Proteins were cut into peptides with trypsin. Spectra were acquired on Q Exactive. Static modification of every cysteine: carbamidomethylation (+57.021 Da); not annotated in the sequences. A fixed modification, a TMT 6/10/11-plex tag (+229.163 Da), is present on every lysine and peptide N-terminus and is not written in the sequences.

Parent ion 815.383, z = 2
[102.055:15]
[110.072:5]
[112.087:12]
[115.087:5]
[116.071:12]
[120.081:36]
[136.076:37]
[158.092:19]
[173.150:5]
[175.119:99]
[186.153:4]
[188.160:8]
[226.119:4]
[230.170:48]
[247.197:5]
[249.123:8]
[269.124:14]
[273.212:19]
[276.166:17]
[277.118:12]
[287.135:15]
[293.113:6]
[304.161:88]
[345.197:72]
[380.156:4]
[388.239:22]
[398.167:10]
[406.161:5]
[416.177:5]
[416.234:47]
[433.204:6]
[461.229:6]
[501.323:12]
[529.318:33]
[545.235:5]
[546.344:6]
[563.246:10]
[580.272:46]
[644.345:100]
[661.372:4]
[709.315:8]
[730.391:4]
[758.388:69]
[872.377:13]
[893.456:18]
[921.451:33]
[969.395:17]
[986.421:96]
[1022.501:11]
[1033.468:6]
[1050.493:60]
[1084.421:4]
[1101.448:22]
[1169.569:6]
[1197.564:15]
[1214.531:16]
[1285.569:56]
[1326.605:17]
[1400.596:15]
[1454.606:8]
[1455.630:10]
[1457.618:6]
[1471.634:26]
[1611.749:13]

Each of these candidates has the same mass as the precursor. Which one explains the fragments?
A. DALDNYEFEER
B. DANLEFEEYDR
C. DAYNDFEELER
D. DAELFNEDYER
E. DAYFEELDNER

Option A: DALDNYEFEER.

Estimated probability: 0.99
Fragment ions: Imm-E 102.055 | Imm-R-NH3 112.087 | Imm-F 120.081 | Imm-Y 136.076 | y1-NH3+ 158.092 | y1+ 175.119 | tag ion 230.170 | internal EF-CO 249.123 | internal EF 277.118 | y2-NH3+ 287.135 | internal YE 293.113 | y2+ 304.161 | b1+ 345.197 | a2+ 388.239 | internal EFE 406.161 | y3-NH3+ 416.177 | b2+ 416.234 | y3+ 433.204 | a3+ 501.323 | b3+ 529.318 | y4-NH3+ 563.246 | y4+ 580.272 | b4+ 644.345 | y5+ 709.315 | a5+ 730.391 | b5+ 758.388 | y6+ 872.377 | a6+ 893.456 | b6+ 921.451 | y7-NH3+ 969.395 | y7+ 986.421 | a7+ 1022.501 | b7-NH3+ 1033.468 | b7+ 1050.493 | y8-NH3+ 1084.421 | y8+ 1101.448 | a8+ 1169.569 | b8+ 1197.564 | y9+ 1214.531 | y10+ 1285.569 | b9+ 1326.605